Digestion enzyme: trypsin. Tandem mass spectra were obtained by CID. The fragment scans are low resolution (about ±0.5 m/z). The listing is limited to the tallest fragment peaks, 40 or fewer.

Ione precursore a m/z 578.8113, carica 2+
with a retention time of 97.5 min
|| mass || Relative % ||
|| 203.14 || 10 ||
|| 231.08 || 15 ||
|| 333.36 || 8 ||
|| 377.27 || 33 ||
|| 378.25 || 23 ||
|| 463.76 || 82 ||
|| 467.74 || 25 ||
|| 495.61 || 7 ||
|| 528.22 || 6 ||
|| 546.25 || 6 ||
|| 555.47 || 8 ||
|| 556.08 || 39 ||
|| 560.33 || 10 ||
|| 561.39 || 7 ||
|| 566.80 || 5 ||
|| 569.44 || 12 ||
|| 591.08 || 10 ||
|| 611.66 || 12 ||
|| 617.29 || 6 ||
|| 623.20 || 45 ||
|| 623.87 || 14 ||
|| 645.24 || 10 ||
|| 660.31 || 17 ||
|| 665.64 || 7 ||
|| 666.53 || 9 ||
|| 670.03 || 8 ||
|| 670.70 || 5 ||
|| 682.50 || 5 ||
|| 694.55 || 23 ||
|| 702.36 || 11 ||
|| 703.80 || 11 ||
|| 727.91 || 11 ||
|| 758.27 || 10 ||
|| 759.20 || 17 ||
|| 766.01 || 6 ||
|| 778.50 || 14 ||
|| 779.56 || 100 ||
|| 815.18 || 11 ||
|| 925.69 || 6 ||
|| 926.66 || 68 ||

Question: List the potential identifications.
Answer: VMFPIGDIEK[Label:13C(6)15N(2)] (0.99)

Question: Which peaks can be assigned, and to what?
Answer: y5 (569.44) | y6 (682.50) | y7 (779.56) | y8 (926.66) | y8(2+) (463.76) | b2 (231.08) | b6 (645.24) | a2 (203.14) | a6 (617.29)

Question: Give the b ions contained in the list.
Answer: b2 and b6.

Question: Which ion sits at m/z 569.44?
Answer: The annotation at m/z 569.44 is y5, which stands for the last 5 residues (GDIEK), charge 1+.